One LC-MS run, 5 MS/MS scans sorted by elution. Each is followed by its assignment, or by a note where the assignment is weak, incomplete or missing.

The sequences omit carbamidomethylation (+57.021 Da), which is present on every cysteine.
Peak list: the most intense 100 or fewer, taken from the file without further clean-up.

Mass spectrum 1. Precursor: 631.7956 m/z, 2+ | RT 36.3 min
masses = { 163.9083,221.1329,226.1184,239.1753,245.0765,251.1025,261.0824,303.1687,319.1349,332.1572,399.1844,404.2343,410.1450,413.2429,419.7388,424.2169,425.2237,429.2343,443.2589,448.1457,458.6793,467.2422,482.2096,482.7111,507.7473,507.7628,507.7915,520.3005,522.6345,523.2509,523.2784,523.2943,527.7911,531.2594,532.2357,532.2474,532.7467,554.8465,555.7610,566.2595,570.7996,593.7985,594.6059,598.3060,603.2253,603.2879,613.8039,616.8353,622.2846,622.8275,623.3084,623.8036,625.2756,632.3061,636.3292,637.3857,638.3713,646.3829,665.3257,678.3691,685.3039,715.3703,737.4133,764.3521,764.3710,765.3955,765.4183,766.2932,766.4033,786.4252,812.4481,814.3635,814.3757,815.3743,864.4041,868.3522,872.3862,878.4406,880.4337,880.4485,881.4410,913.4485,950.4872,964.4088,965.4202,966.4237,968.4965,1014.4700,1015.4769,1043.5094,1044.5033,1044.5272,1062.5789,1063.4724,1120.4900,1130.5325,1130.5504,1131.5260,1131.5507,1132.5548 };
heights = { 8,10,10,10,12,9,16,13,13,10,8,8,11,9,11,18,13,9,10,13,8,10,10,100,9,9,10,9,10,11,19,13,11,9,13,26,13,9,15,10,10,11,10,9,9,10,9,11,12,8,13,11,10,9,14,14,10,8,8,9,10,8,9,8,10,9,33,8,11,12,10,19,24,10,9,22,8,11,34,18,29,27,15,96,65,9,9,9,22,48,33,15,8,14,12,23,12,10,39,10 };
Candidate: MSYDEIVYNK picked at isotope +1
Confidence: fairly confident
Modified residues: none
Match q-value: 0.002
Organism: Candidatus Lokiarchaeum
Annotated peaks: 424.2169 = y3 +YNK | 523.2943 = y4 +V | 765.4183 = y6 +EI | 880.4337 = y7 +D | 1043.5094 = y8 +Y | 1130.5325 = y9 +S | 622.2846 = precursor-H2O²⁺ | 881.4410 = y7+i | 1131.5260 = y9+i

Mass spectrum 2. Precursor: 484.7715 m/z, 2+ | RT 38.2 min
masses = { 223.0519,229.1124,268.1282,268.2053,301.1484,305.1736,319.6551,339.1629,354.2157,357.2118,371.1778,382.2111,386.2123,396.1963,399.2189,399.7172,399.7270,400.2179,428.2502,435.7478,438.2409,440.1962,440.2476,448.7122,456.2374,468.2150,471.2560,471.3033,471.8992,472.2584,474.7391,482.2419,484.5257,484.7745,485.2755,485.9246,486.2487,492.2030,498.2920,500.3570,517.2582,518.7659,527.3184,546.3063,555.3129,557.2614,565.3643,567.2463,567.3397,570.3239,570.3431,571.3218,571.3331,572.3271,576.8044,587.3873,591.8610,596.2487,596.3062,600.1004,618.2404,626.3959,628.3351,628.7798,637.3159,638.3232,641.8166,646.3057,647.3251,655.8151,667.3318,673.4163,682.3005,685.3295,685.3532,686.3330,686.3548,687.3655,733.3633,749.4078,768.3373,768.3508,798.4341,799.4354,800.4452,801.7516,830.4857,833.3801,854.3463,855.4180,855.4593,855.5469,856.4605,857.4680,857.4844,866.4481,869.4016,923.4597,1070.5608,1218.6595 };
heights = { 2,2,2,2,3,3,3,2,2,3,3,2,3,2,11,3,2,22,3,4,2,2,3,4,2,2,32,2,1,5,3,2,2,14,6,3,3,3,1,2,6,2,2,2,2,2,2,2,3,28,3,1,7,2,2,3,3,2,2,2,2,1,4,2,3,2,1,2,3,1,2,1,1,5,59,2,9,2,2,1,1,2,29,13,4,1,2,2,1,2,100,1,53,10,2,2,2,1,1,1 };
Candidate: IGIDVAVN[Ammonia-loss]GK
Confidence: leaning
Annotated peaks: 301.1484 = y3 +N[Ammonia-loss]GK | 400.2179 = y4 +V | 471.2560 = y5 +A | 570.3239 = y6 +V | 685.3532 = y7 +D | 798.4341 = y8 +I | 399.7270 = y8²⁺ | 855.4593 = y9 +G | 399.2189 = b4 | 498.2920 = b5 +V | 382.2111 = y4-H2O | 667.3318 = y7-H2O | 484.7745 = precursor²⁺ | 268.1282 = internal AVN[Ammonia-loss] | 472.2584 = y5+i | 485.2755 = precursor²⁺+i | 571.3218 = y6+i | 686.3548 = y7+i | 799.4354 = y8+i | 800.4452 = y8+2i | 856.4605 = y9+i | 857.4680 = y9+2i

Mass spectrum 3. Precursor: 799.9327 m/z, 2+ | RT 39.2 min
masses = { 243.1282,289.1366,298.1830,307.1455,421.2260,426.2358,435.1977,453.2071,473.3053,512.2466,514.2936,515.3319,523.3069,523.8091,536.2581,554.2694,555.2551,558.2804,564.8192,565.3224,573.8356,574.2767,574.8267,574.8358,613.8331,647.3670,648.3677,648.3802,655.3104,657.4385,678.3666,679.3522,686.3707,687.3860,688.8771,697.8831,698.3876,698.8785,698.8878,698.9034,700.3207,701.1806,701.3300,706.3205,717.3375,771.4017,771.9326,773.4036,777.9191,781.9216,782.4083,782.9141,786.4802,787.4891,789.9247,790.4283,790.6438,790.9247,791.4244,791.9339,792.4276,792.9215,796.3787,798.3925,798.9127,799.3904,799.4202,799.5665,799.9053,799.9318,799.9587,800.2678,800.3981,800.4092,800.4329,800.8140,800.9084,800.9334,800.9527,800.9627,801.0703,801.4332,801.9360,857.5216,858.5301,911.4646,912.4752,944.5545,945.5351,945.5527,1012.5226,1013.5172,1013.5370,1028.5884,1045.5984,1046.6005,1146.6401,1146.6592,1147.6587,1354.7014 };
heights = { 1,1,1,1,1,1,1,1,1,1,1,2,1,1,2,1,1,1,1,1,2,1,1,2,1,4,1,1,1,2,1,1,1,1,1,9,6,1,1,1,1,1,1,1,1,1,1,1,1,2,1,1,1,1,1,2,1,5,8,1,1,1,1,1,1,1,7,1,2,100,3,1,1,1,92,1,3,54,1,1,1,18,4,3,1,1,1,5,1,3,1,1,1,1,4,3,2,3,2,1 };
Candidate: GFTFTTSAEK[Methyl]QIVR
Confidence: fairly confident
Modified residues: methylation on K10
Precursor error: +2.8 ppm
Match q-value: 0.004
Organism: Candidatus Lokiarchaeum
Annotated peaks: 515.3319 = y4 | 657.4385 = y5 +K[Methyl] | 786.4802 = y6 +E | 857.5216 = y7 +A | 944.5545 = y8 +S | 1045.5984 = y9 +T | 523.3069 = y9²⁺ | 1146.6401 = y10 +T | 573.8356 = y10²⁺ | 647.3670 = y11²⁺ +F | 697.8831 = y12²⁺ +T | 453.2071 = b4 | 554.2694 = b5 +T | 655.3104 = b6 +T | 1028.5884 = y9-NH3 | 514.2936 = y9-H2O²⁺ | 564.8192 = y10-H2O²⁺ | 565.3224 = y10-NH3²⁺ | 688.8771 = y12-H2O²⁺ | 435.1977 = b4-H2O | 536.2581 = b5-H2O | 790.9247 = precursor-H2O²⁺ | 791.4244 = precursor-NH3²⁺ | 799.9318 = precursor²⁺ | 523.8091 = y9²⁺+i | 698.3876 = y12²⁺+i | 698.8878 = y12²⁺+2i | 858.5301 = y7+i | 945.5527 = y8+i | 1046.6005 = y9+i

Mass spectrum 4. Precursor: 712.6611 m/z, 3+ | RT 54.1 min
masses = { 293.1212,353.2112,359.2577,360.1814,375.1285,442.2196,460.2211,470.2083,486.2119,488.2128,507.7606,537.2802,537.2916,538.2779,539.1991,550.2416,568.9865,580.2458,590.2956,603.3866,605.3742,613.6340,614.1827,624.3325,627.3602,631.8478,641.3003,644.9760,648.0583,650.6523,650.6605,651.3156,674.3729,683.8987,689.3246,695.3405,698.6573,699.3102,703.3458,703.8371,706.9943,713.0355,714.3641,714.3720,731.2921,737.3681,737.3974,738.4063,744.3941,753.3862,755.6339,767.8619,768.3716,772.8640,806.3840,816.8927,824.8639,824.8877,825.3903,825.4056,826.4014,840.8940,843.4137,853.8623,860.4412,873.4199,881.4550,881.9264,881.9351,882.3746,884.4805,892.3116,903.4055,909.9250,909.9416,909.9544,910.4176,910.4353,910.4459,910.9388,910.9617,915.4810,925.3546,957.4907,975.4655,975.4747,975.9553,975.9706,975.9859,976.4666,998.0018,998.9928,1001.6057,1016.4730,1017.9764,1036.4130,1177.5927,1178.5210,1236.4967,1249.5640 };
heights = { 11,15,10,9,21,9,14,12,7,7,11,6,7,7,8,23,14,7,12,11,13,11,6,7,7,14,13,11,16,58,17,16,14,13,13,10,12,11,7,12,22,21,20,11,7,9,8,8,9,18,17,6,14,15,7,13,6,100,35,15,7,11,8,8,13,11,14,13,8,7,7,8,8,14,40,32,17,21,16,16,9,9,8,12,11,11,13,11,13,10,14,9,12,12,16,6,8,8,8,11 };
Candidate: DAMGINEDIYNYLSHPQR
Confidence: confident
Modified residues: none
Precursor error: -6.0 ppm
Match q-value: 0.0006
Organism: Candidatus Lokiarchaeum
Annotated peaks: 537.2916 = y4 | 624.3325 = y5 +S | 737.3974 = y6 +L | 507.7606 = y8²⁺ +NY | 1177.5927 = y9 +Y | 703.3458 = y11²⁺ +DI | 767.8619 = y12²⁺ +E | 824.8877 = y13²⁺ +N | 909.9416 = y15²⁺ +GI | 975.4655 = y16²⁺ +M | 375.1285 = b4 | 488.2128 = b5 +I | 731.2921 = b7 +NE | 1236.4967 = b11 | 442.2196 = y7-NH3²⁺ | 470.2083 = b5-H2O | 460.2211 = a5 | 706.9943 = precursor-NH3³⁺ | 825.3903 = y13²⁺+i | 910.4353 = y15²⁺+i | 910.9388 = y15²⁺+2i | 975.9706 = y16²⁺+i | 976.4666 = y16²⁺+2i

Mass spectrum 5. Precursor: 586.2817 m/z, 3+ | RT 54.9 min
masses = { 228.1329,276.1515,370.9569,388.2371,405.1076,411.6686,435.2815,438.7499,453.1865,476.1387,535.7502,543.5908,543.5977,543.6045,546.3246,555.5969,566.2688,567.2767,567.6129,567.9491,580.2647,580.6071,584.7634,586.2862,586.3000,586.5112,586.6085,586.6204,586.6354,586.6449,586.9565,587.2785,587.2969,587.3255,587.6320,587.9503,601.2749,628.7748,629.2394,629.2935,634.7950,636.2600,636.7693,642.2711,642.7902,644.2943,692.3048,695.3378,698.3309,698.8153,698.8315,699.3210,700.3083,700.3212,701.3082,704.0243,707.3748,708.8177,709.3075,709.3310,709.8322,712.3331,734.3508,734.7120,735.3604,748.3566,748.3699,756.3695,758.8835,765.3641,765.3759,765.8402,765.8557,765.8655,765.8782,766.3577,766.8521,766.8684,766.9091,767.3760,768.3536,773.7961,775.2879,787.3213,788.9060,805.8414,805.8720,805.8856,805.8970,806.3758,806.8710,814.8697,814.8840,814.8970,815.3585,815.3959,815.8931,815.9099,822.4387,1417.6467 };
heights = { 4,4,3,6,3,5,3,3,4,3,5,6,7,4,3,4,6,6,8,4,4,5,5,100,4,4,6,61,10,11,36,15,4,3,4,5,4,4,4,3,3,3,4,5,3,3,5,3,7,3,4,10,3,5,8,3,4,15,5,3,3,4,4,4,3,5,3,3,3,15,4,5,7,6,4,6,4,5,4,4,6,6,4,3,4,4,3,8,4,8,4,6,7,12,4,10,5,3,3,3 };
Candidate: GAVINEAELYNALVDK, carrying a calcium ion in place of two protons (+37.947 Da) at an undetermined site
Confidence: doubtful
Annotated peaks: 822.4387 = y7 | 708.8177 = y12²⁺ | 765.3641 = y13²⁺ +I | 814.8970 = y14²⁺ +V | 543.5977 = y14³⁺ | 567.2767 = y15³⁺ +A | 228.1329 = b3 +GAV | 642.7902 = y11-H2O²⁺ | 700.3083 = y12-NH3²⁺ | 756.3695 = y13-H2O²⁺ | 805.8856 = y14-H2O²⁺ | 806.3758 = y14-NH3²⁺ | 580.6071 = precursor-NH3³⁺ | 586.2862 = precursor³⁺ | 567.6129 = y15³⁺+i | 567.9491 = y15³⁺+2i | 806.8710 = y14-NH3²⁺+i | 815.3959 = y14²⁺+i | 815.8931 = y14²⁺+2i

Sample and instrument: Source species: Candidatus Lokiarchaeum ossiferum. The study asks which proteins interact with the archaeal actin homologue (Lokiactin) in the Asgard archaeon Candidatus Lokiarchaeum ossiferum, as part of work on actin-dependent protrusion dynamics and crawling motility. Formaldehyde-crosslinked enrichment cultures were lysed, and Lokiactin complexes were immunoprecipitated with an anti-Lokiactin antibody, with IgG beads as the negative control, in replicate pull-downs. Mild formaldehyde crosslinking, detergent lysis, anti-Lokiactin or IgG magnetic-bead IP; on-bead LysC/trypsin digestion, C18 StageTips; nanoLC (Aurora C18, 60 min gradient) on timsTOF HT in DDA-PASEF mode; FragPipe label-free quantification. The sample: material: formaldehyde-crosslinked cell lysate; treatment: anti-Lokiactin antibody pull-down; extract: immunoprecipitation, on-bead digest. Proteolysis: trypsin. Instrument | timsTOF HT.